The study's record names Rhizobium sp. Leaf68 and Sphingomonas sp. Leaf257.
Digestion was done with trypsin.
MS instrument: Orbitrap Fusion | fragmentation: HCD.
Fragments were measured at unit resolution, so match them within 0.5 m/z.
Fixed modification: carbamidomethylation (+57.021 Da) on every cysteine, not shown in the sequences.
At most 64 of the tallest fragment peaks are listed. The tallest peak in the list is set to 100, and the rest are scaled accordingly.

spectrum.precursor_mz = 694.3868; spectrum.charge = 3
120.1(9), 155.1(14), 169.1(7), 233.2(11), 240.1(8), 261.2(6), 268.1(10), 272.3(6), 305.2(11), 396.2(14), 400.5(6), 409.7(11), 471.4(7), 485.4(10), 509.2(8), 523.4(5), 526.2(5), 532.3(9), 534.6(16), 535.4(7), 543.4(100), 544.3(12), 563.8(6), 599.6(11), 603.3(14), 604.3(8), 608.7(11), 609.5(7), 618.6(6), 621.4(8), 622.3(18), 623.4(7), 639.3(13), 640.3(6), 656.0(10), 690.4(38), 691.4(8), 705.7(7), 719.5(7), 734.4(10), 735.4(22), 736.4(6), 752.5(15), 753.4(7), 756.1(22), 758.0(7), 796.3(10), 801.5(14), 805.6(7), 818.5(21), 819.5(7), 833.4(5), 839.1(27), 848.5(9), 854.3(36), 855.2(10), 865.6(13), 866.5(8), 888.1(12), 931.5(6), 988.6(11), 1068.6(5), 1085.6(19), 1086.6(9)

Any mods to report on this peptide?
The answer is no.

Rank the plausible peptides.
- LSGPANVLIMPGLQSANISAK [fairly confident]

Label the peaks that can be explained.
m/z 543.4: y11++
m/z 690.4: y7
m/z 735.4: b8-NH3
m/z 818.5: y8
m/z 1085.6: y11
m/z 622.3: b7-NH3
m/z 752.5: b8
m/z 603.3: y6
m/z 801.5: y8-NH3
m/z 865.6: b9
m/z 639.3: b7
m/z 988.6: y10
m/z 608.7: y12++
m/z 409.7: y8++
m/z 305.2: y3
m/z 734.4: b8-H2O
m/z 848.5: b9-NH3
m/z 1086.6: y11 isotope
m/z 532.3: y5
m/z 691.4: y7 isotope
m/z 621.4: b7-H2O
m/z 240.1: b3-H2O
m/z 866.5: b9 isotope
m/z 753.4: b8 isotope
m/z 640.3: b7 isotope
m/z 736.4: b8-NH3 isotope
m/z 931.5: y9
m/z 523.4: b6-NH3
m/z 1068.6: y11-NH3

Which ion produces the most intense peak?
The annotation at m/z 543.4 is y11++, which stands for the last 11 residues (PGLQSANISAK), charge 2+.

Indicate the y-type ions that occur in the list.
y3, y5, y6, y7, y8, y9, y10, y11 and y12.

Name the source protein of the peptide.
NADP-dependent malic enzyme (N4G62_11870, A0ABU5LS02, Sphingomonas sanguinis), residues 685 to 705; it is shared, with other genes numbering 6.

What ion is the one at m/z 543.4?
m/z 543.4: y11++, the last 11 residues (PGLQSANISAK), charge 2+.